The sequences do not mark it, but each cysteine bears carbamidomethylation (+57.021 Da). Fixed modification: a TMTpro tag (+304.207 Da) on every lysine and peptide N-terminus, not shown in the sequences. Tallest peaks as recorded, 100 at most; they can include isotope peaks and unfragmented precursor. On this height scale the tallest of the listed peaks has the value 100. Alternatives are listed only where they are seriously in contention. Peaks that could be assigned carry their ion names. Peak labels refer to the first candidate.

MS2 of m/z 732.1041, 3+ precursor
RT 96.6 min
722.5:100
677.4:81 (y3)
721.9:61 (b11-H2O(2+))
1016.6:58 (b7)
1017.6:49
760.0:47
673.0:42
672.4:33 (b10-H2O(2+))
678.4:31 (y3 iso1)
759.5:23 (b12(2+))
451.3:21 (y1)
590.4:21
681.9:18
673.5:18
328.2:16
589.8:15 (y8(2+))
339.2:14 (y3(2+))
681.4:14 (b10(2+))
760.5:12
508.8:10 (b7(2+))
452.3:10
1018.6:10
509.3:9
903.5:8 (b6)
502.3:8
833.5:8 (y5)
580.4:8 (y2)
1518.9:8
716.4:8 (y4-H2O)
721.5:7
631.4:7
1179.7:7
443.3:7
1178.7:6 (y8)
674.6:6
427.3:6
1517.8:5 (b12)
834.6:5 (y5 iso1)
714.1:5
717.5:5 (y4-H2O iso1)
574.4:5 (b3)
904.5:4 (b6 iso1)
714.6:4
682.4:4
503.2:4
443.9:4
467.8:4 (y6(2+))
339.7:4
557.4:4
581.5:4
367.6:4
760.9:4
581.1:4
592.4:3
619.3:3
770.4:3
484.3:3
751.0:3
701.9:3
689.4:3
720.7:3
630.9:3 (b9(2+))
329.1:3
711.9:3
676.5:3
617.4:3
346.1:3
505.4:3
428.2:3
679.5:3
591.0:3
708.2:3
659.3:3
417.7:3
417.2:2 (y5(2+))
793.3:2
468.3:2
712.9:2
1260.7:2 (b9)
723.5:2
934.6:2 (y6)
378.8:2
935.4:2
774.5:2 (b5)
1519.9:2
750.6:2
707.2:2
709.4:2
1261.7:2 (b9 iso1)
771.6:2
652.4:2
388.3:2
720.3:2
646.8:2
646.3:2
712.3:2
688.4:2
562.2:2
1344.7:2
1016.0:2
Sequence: GLVVTELPFTVGPEK
Match probability: 99%
Modified residues: only the fixed ones
Elemental formula: C90[13C]14H170N18[15N]4O28
Bond coverage: 9 of 14
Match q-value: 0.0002
Precursor neutral mass: 2193.290 Da
Order taken from the database: G1-V3, V4-T5, P8-F9, V11-G12

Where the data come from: organism=Streptomyces formicae. The sample: material: whole-cell biomass; medium: SFM agar; time: 5 days growth. Proteins were cut into peptides with trypsin. Instrument and fragmentation method: Orbitrap Eclipse, CID. Fragment m/z values are accurate only to about 0.5.